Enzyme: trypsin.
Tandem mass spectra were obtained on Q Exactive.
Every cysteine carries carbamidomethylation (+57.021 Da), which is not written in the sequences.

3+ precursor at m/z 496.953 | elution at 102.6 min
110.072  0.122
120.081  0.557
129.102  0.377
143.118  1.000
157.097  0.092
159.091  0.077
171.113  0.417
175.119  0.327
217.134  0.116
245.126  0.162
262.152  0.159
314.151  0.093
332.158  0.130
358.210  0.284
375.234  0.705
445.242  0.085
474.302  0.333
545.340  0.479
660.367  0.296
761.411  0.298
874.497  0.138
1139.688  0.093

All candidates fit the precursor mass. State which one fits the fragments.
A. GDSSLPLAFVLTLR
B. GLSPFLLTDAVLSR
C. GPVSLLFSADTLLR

B (GLSPFLLTDAVLSR).

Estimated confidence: 0.99
Labelled peaks: immonium F at 120.081, a2 at 143.118, b2 at 171.113, y1 at 175.119, y2-17 at 245.126, y2 at 262.152, int SPF-18 at 314.151, int SPF at 332.158, y3-17 at 358.210, y3 at 375.234, int LSPF at 445.242, y4 at 474.302, y5 at 545.340, y6 at 660.367, y7 at 761.411, y8 at 874.497